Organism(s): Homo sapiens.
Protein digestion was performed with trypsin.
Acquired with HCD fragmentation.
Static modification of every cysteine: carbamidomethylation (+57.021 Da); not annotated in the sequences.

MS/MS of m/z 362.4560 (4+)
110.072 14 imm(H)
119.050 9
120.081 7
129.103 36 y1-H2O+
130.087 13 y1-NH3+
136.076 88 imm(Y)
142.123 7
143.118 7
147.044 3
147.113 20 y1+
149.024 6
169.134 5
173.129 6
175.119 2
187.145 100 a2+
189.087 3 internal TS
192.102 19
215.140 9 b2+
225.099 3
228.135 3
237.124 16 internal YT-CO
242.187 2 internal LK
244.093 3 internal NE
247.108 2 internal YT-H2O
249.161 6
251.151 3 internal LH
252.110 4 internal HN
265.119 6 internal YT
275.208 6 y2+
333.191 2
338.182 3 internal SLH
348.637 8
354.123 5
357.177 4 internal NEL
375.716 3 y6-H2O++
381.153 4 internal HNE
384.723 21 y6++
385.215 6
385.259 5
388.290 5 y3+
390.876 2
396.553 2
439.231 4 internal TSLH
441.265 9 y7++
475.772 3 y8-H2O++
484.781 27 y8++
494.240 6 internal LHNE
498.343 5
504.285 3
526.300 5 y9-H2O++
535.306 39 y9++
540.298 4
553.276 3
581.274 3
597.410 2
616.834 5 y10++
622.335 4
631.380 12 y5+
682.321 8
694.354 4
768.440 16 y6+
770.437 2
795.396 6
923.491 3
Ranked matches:
1) TIYTSLHNELKK, 0.99
Mods: none | Calculated monoisotopic mass: 1445.7878 Da | Mass error: +4.9 ppm | Share of listed intensity explained: 76% | Bonds covered: 9 of 11 | Taxon: Homo sapiens | Precursor neutral mass: 1445.795 Da | Stretches of unproven order: T1-I2, N8-E9